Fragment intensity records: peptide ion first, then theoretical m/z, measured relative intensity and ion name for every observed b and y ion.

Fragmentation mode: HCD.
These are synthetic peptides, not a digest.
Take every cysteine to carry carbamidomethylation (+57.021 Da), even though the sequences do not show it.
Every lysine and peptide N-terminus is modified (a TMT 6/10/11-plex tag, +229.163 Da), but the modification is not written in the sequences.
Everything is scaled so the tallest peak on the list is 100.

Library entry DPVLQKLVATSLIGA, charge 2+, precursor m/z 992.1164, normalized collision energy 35
260.160 ... 5 = y3
345.197 ... 100 = b1
442.250 ... 8 = b2
541.318 ... 15 = b3
626.905 ... 48 = b7^2+
654.402 ... 10 = b4
676.439 ... 62 = b8^2+
711.958 ... 50 = b9^2+
762.482 ... 49 = b10^2+
782.461 ... 8 = b5
805.998 ... 99 = b11^2+
862.540 ... 56 = b12^2+
919.082 ... 16 = b13^2+
947.593 ... 11 = b14^2+
1252.803 ... 8 = b7
1351.871 ... 9 = b8

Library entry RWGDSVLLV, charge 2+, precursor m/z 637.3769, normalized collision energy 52
118.086 ... 3 = y1
231.170 ... 8 = y2
344.254 ... 23 = y3
372.703 ... 100 = b4^2+
386.271 ... 15 = b1
416.219 ... 15 = b5^2+
465.753 ... 4 = b6^2+
572.351 ... 1 = b2
629.372 ... 5 = b3
744.399 ... 38 = b4
831.431 ... 10 = b5
930.500 ... 2 = b6

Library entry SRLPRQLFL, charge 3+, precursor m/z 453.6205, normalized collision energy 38
132.102 ... 48 = y1
237.155 ... 81 = b2^2+
279.170 ... 41 = y2
293.697 ... 11 = b3^2+
317.202 ... 11 = b1
342.224 ... 4 = b4^2+
420.274 ... 100 = b5^2+
473.303 ... 7 = b2
484.304 ... 22 = b6^2+
540.846 ... 22 = b7^2+
614.380 ... 15 = b8^2+
683.440 ... 7 = b4
773.467 ... 37 = y6
886.551 ... 11 = y7

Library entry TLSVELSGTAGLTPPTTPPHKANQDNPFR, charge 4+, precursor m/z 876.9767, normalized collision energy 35
175.119 ... 9 = y1
331.218 ... 4 = b1
419.240 ... 4 = y3
444.302 ... 4 = b2
531.334 ... 9 = b3
533.283 ... 23 = y4
550.628 ... 5 = y12^3+
630.402 ... 16 = b4
650.345 ... 7 = y15^3+
659.857 ... 3 = y9^2+
682.695 ... 32 = y16^3+
716.378 ... 4 = y17^3+
728.386 ... 8 = y10^2+
759.445 ... 58 = b5
776.913 ... 8 = y11^2+
825.439 ... 53 = y12^2+
872.529 ... 32 = b6
875.963 ... 8 = y13^2+
926.487 ... 7 = y14^2+
959.561 ... 19 = b7
961.449 ... 5 = y8
975.013 ... 35 = y15^2+
1016.583 ... 11 = b8
1023.540 ... 100 = y16^2+
1074.063 ... 18 = y17^2+
1117.630 ... 16 = b9
1159.116 ... 8 = y19^2+
1188.667 ... 5 = b10
1194.635 ... 3 = y20^2+
1245.689 ... 18 = b11
1318.707 ... 3 = y9
1358.773 ... 5 = b12
1459.821 ... 4 = b13
1552.818 ... 4 = y11
1649.871 ... 12 = y12

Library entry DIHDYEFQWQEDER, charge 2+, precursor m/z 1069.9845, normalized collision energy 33
175.119 ... 27 = y1
304.162 ... 100 = y2
345.197 ... 79 = b1
419.188 ... 11 = y3
458.281 ... 39 = b2
548.231 ... 5 = y4
575.274 ... 4 = b7^2+
595.340 ... 28 = b3
639.304 ... 8 = b8^2+
676.290 ... 8 = y5
710.367 ... 72 = b4
796.373 ... 3 = b10^2+
841.348 ... 4 = y12^2+
860.894 ... 2 = b11^2+
862.369 ... 13 = y6
873.430 ... 10 = b5
897.890 ... 3 = y13^2+
918.407 ... 2 = b12^2+
990.428 ... 6 = y7
1002.473 ... 19 = b6
1137.496 ... 15 = y8
1149.541 ... 10 = b7
1266.539 ... 6 = y9
1277.600 ... 11 = b8
1429.602 ... 26 = y10
1463.679 ... 2 = b9
1544.629 ... 10 = y11
1591.738 ... 2 = b10
1681.688 ... 7 = y12
1794.772 ... 3 = y13
1835.807 ... 3 = b12

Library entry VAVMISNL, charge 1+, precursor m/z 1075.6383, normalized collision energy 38
246.145 ... 1 = y2
329.239 ... 49 = b1
400.276 ... 100 = b2
499.344 ... 98 = b3
630.385 ... 66 = b4
743.469 ... 13 = b5
830.501 ... 6 = b6
944.544 ... 2 = b7